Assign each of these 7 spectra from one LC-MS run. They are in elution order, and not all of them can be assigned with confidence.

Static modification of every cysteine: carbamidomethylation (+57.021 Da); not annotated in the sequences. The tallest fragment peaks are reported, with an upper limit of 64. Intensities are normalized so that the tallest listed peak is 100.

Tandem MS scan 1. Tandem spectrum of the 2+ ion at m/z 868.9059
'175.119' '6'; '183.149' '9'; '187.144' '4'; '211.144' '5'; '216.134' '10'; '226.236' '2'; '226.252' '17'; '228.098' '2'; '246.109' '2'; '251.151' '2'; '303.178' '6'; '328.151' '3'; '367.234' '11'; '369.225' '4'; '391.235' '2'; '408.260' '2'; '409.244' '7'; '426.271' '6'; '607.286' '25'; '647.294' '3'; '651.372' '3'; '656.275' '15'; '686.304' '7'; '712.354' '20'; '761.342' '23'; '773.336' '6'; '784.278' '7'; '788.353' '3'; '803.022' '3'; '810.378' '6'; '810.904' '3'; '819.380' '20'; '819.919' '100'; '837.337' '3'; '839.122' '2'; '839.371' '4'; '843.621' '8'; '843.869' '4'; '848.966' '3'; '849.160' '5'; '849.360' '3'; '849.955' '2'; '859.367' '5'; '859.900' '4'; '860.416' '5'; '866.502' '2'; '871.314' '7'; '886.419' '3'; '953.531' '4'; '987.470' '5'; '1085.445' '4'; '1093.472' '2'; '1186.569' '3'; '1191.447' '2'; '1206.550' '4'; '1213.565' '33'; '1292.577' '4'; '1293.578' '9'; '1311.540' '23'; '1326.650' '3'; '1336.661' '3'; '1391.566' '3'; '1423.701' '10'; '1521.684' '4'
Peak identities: [(175.119, "y1 +R"), (303.178, "y2 +Q"), (784.278, "y6"), (871.314, "y7 +S"), (1085.445, "y9 +TL"), (1311.540, "y11 +PE"), (656.275, "y11++"), (1521.684, "y13 +PL"), (761.342, "y13++"), (216.134, "b2 +SK"), (426.271, "b4 +PL"), (866.502, "b8"), (953.531, "b9 +S"), (686.304, "y6-H3PO4"), (773.336, "y7-H3PO4"), (886.419, "y8-H3PO4"), (987.470, "y9-H3PO4"), (1213.565, "y11-H3PO4"), (607.286, "y11-H3PO4++"), (1326.650, "y12-H3PO4"), (1423.701, "y13-H3PO4"), (712.354, "y13-H3PO4++"), (408.260, "b4-H2O"), (409.244, "b4-NH3"), (1336.661, "b13-H3PO4"), (819.919, "prec-H3PO4++"), (859.900, "prec-H2O++"), (183.149, "PL-CO internal"), (211.144, "PL internal"), (328.151, "PET internal"), (651.372, "PLPETL internal")]
What it could be:
1. SKPLPETLSPCGS(+79.97)QR (very high)
Calculated monoisotopic mass: 1735.7964 Da
Explained intensity: 70%
Taxon: Arabidopsis thaliana

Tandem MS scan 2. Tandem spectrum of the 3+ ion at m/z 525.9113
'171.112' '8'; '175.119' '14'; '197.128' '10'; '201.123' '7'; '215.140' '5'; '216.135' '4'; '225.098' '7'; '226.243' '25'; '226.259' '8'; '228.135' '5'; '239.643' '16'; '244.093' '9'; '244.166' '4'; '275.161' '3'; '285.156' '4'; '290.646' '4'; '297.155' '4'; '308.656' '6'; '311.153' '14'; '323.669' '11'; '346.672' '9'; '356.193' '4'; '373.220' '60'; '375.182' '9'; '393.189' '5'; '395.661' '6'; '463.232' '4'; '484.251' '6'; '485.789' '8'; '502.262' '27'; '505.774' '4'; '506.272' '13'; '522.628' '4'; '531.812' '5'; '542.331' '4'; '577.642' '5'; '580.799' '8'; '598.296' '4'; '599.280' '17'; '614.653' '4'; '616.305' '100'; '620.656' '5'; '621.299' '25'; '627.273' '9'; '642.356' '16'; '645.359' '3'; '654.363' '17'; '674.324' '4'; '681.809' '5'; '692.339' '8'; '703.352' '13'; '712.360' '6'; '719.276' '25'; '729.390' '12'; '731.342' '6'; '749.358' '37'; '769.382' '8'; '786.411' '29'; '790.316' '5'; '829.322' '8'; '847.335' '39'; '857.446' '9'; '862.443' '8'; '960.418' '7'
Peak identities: [(175.119, "y1 +R"), (373.220, "y3 +PT"), (502.262, "y4 +E"), (616.305, "y5 +N"), (308.656, "y5++"), (729.390, "y6 +L"), (786.411, "y7 +G"), (857.446, "y8 +A"), (225.098, "b2 +HS"), (719.276, "b6"), (790.316, "b7 +A"), (395.661, "b7++"), (847.335, "b8 +G"), (960.418, "b9 +L"), (356.193, "y3-NH3"), (484.251, "y4-H2O"), (598.296, "y5-H2O"), (599.280, "y5-NH3"), (712.360, "y6-NH3"), (769.382, "y7-NH3"), (393.189, "b4-H3PO4"), (506.272, "b5-H3PO4"), (621.299, "b6-H3PO4"), (311.153, "b6-H3PO4++"), (692.339, "b7-H3PO4"), (346.672, "b7-H3PO4++"), (749.358, "b8-H3PO4"), (829.322, "b8-H2O"), (375.182, "b8-H3PO4++"), (862.443, "b9-H3PO4"), (171.112, "GL internal"), (228.135, "LN internal"), (244.093, "NE internal"), (285.156, "GLN internal")]
What it could be:
1. HSVS(+79.97)LDAGLNEPTR (high)
2. HS(+79.97)VSLDAGLNEPTR (very low)
The site of the modification is ambiguous.
Calculated monoisotopic mass: 1574.7090 Da
Explained intensity: 71%

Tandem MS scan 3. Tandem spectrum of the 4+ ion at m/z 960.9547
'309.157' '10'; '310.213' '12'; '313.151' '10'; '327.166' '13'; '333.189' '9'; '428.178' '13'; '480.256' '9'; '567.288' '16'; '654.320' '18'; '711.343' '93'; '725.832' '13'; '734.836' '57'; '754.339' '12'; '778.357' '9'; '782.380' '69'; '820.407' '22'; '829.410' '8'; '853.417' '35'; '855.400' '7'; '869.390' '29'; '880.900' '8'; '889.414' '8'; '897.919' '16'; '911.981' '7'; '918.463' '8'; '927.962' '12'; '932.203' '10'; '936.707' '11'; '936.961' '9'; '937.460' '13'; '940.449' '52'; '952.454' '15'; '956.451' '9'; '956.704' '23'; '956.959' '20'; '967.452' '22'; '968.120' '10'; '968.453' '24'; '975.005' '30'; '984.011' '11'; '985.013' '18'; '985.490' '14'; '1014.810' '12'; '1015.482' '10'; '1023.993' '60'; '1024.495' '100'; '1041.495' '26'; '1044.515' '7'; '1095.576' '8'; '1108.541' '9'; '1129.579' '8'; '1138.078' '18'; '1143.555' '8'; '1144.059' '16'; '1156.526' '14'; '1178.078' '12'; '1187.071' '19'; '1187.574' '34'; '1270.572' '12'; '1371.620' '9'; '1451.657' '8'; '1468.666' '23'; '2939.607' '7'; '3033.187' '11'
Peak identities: [(333.189, "y3 +ASR"), (480.256, "y4 +F"), (567.288, "y5 +S"), (654.320, "y6 +S"), (711.343, "y7 +G"), (782.380, "y8 +A"), (853.417, "y9 +A"), (940.449, "y10 +S"), (1041.495, "y11 +T"), (1156.526, "y12 +D"), (1270.572, "y13 +N"), (1371.620, "y14 +T"), (1468.666, "y15 +P"), (734.836, "y15++"), (778.357, "y16++ +S"), (897.919, "y19++ +PAA"), (869.390, "b14++"), (967.452, "b16++ +PV"), (1023.993, "b17++ +I"), (1143.555, "b20++ +PAA"), (1187.071, "b21++ +S"), (725.832, "y15-H2O++"), (313.151, "b3-H3PO4"), (820.407, "b14-H3PO4++"), (918.463, "b16-H3PO4++"), (975.005, "b17-H3PO4++"), (1015.482, "b17-NH3++"), (1138.078, "b21-H3PO4++"), (1178.078, "b21-H2O++"), (956.451, "prec-H2O++++"), (956.704, "prec-NH3++++"), (310.213, "PVI internal"), (327.166, "PAAS internal"), (428.178, "PTND internal"), (956.959, "prec-NH3++++ iso1"), (1024.495, "b17++ iso1"), (1144.059, "b20++ iso1"), (1187.574, "b21++ iso1")]
What it could be:
1. S(+79.97)KDNLYEQKPEEPVPVIPAASPTNDTSAAGSSFASR (very high)
Calculated monoisotopic mass: 3839.7891 Da
Explained intensity: 78%
Taxon: Arabidopsis thaliana

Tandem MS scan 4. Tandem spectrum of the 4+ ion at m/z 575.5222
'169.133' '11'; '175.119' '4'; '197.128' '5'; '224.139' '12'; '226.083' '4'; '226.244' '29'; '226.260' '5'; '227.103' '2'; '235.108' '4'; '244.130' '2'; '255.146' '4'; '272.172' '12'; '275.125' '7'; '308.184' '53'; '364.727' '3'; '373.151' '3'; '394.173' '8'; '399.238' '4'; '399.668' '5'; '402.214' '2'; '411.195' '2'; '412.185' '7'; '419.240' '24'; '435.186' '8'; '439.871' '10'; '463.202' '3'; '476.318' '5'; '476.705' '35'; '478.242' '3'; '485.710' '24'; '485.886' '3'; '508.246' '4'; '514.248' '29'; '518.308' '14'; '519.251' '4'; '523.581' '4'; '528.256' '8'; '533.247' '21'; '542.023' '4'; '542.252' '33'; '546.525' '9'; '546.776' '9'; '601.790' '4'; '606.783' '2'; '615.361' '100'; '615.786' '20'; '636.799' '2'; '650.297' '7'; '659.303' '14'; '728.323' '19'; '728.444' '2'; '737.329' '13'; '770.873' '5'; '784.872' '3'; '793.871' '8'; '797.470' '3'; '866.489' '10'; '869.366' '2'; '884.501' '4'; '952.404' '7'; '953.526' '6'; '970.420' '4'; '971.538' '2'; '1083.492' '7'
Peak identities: [(175.119, "y1 +R"), (272.172, "y2 +P"), (419.240, "y3 +F"), (518.308, "y4 +V"), (615.361, "y5 +P"), (308.184, "y5++"), (728.444, "y6 +L"), (364.727, "y6++"), (275.125, "b2 +HH"), (412.185, "b3 +H"), (399.668, "b7++"), (869.366, "b8 +A"), (435.186, "b8++"), (970.420, "b9 +T"), (485.710, "b9++"), (1083.492, "b10 +L"), (542.252, "b10++"), (615.786, "b11++ +F"), (659.303, "b12++ +S"), (439.871, "b12+++"), (255.146, "y2-NH3"), (402.214, "y3-NH3"), (797.470, "y7-H3PO4"), (399.238, "y7-H3PO4++"), (884.501, "y8-H3PO4"), (971.538, "y9-H3PO4"), (394.173, "b3-H2O"), (952.404, "b9-H2O"), (476.705, "b9-H2O++"), (533.247, "b10-H2O++"), (606.783, "b11-H2O++"), (650.297, "b12-H2O++"), (737.329, "b14-H3PO4++"), (793.871, "b15-H3PO4++"), (169.133, "PV-CO internal"), (197.128, "PV internal"), (235.108, "FS internal")]
What it could be:
1. HHHPSSDATLFSSS(+79.97)LPVFPR (moderate)
2. HHHPSSDATLFSS(+79.97)SLPVFPR (very low)
3. HHHPSSDATLFS(+79.97)SSLPVFPR (very low)
The site of the modification is ambiguous.

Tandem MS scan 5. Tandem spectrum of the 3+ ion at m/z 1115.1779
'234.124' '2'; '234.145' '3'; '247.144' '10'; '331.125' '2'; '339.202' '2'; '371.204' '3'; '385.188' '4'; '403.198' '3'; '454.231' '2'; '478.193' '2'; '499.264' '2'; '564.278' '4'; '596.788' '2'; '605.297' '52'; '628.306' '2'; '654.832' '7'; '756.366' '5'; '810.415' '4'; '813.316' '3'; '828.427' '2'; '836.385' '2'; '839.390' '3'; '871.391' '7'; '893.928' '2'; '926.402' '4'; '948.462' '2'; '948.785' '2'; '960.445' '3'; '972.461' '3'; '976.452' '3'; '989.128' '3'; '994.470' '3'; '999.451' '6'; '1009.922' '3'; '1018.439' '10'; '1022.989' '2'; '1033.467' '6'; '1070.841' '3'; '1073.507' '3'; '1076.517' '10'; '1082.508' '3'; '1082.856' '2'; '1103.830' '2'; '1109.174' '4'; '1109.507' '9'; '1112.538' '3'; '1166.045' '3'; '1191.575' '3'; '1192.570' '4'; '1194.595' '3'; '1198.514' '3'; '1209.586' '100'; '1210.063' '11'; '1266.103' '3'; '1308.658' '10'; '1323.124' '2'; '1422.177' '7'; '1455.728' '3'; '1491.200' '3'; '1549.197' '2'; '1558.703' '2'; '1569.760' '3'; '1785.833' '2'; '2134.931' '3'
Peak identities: [(234.145, "y2 +SK"), (371.204, "y3 +H"), (499.264, "y4 +Q"), (628.306, "y5 +E"), (756.366, "y6 +Q"), (871.391, "y7 +D"), (999.451, "y8 +Q"), (1112.538, "y9 +L"), (1209.586, "y10 +P"), (605.297, "y10++"), (1308.658, "y11 +V"), (654.832, "y11++"), (1455.728, "y12 +F"), (1569.760, "y13 +N"), (1785.833, "y15 +SE"), (972.461, "y17++ +SA"), (1022.989, "y18++ +T"), (1073.507, "y19++ +T"), (1166.045, "y21++ +NA"), (1266.103, "y23++ +LS"), (1323.124, "y24++ +N"), (1422.177, "y26++ +PT"), (1549.197, "y28++ +SS(+79.97)"), (247.144, "b2 +FV"), (813.316, "b7"), (926.402, "b8 +L"), (1198.514, "b11 +SNA"), (2134.931, "b20"), (1191.575, "y10-H2O"), (1192.570, "y10-NH3"), (596.788, "y10-NH3++"), (403.198, "b4-H3PO4"), (828.427, "b8-H3PO4"), (1082.508, "prec-H3PO4+++"), (1109.174, "prec-H2O+++"), (1109.507, "prec-NH3+++"), (331.125, "SEN internal"), (339.202, "PLQ internal"), (454.231, "PLQD internal"), (478.193, "SENF internal")]
What it could be:
1. FVSS(+79.97)PTNLSNATTSASENFVPLQDQEQHSK (moderate)
2. FVS(+79.97)SPTNLSNATTSASENFVPLQDQEQHSK (very low)
The site of the modification is ambiguous.

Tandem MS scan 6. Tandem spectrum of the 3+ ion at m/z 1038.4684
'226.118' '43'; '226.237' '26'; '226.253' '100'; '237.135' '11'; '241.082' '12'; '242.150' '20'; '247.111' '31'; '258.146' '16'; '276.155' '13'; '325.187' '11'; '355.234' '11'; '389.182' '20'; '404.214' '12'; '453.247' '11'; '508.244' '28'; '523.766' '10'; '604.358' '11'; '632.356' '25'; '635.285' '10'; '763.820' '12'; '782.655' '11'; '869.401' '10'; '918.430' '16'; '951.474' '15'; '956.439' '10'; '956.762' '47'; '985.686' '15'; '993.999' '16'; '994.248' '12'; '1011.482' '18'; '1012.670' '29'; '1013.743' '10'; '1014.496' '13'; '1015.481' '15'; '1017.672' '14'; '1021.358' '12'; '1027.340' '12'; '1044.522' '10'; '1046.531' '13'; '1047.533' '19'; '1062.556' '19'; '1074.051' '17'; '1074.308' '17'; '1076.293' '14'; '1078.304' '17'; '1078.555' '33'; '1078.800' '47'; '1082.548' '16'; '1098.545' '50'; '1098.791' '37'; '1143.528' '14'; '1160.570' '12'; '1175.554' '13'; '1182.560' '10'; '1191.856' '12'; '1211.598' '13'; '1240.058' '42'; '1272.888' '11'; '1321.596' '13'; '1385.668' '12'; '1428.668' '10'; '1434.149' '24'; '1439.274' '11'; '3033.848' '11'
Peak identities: [(1175.554, "y11"), (763.820, "y14++ +PSS(+79.97)"), (1240.058, "y24++"), (1321.596, "y25++ +Y"), (1434.149, "y27++ +PQ"), (956.439, "y27+++"), (247.111, "b2 +VM(+15.99)"), (635.285, "b5 +PQY"), (1428.668, "y14-H3PO4")]
What it could be:
1. VM(+15.99)PQYPGSPLASPVM(+15.99)PSS(+79.97)PVGGMMSHFGR (low)
2. VM(+15.99)PQYPGSPLASPVM(+15.99)PS(+79.97)SPVGGMMSHFGR (very low)
The site of the modification is ambiguous.

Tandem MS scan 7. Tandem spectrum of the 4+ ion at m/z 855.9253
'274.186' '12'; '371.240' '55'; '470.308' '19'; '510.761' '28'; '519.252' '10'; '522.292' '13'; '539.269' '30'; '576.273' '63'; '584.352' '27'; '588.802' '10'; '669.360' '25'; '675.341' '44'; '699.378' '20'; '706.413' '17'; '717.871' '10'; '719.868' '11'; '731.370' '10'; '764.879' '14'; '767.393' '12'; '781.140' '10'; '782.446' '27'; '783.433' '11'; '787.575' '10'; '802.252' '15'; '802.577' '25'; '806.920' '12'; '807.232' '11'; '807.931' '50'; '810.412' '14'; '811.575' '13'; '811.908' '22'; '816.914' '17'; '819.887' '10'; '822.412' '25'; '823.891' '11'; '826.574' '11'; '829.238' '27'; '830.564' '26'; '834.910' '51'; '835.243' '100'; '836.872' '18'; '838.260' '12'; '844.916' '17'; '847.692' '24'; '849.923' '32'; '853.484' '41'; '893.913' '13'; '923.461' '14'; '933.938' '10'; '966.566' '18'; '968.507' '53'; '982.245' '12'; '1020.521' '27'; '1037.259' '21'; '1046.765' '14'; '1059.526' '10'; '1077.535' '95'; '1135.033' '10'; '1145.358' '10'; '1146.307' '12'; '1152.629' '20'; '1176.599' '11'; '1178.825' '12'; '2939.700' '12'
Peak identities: [(519.252, "y4"), (576.273, "y5 +G"), (675.341, "y6 +V"), (822.412, "y7 +F"), (923.461, "y8 +T"), (1020.521, "y9 +P"), (510.761, "y9++"), (1077.535, "y10 +G"), (539.269, "y10++"), (1176.599, "y11 +V"), (588.802, "y11++"), (836.872, "y16++"), (1135.033, "y22++"), (706.413, "b7"), (853.484, "b8 +F"), (966.566, "b9 +I"), (1152.629, "b11 +AD"), (1059.526, "y10-H2O"), (522.292, "PPDVL internal"), (669.360, "PPDVLF internal")]
What it could be:
1. ALPPDVLFIADPEGSLLGT(+79.97)GNSVGPTFVGNETR (low)
2. ALPPDVLFIADPEGSLLGTGNS(+79.97)VGPTFVGNETR (very low)
3. ALPPDVLFIADPEGS(+79.97)LLGTGNSVGPTFVGNETR (very low)
The site of the modification is ambiguous.

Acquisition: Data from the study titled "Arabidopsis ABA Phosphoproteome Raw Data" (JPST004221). Sample from Arabidopsis thaliana. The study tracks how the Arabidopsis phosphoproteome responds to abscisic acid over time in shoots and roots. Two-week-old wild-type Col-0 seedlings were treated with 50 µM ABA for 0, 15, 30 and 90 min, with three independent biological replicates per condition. Proteins were digested with trypsin. Acquired on Q Exactive with HCD.